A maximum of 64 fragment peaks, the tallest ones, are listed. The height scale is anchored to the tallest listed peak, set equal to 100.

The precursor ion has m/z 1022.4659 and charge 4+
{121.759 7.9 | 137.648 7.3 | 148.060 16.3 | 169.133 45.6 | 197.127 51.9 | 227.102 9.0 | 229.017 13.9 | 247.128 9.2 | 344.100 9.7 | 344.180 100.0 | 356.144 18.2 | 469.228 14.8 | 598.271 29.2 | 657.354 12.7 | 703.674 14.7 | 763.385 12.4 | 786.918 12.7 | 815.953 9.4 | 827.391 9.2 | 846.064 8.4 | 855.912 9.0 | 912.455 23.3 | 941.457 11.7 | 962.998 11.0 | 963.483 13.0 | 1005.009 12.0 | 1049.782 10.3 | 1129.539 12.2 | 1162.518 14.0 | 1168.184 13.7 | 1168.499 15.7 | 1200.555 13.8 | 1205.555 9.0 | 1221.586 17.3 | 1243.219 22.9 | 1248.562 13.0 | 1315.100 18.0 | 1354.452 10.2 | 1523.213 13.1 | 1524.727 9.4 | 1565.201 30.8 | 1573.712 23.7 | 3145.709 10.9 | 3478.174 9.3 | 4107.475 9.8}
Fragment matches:
148.060: y1 +E
247.128: y2 +V
344.180: y3 +P
941.457: y8
827.391: b15^2+
855.912: b16^2+ +G
912.455: b17^2+ +I
962.998: b18^2+ +T
1221.586: b23^2+
1523.213: b28^2+
1573.712: b29^2+ +T
1205.555: b33^3+
1248.562: b34^3+ +E
1005.009: b19-NH3^2+
1565.201: b29-NH3^2+
169.133: PV-CO internal
197.127: PV internal
227.102: PE internal
356.144: PEE internal
469.228: PEEL internal
598.271: PEELE internal
Proposed peptides: {"KEREVTKGPAESPDEGITTTEGEGEC[Carbamidomethyl]EQTPEELEPVE": 0.90}
Calculated monoisotopic mass: 4085.8383 Da
Intensity explained: 62%
Bond coverage: 11 of 36
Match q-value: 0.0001
Taxon: Homo sapiens
Order not shown by the fragments: K1-E15, T19-E23, G24-Q28, P30-L33

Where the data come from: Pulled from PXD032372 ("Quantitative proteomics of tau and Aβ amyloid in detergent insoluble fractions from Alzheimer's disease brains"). organism=Homo sapiens. Experimental condition: material: frontal cortex; clinical group: Alzheimer's disease. Digestion of the proteins employed Lys-N. Spectra were acquired by HCD fragmentation; the instrument was Orbitrap Eclipse.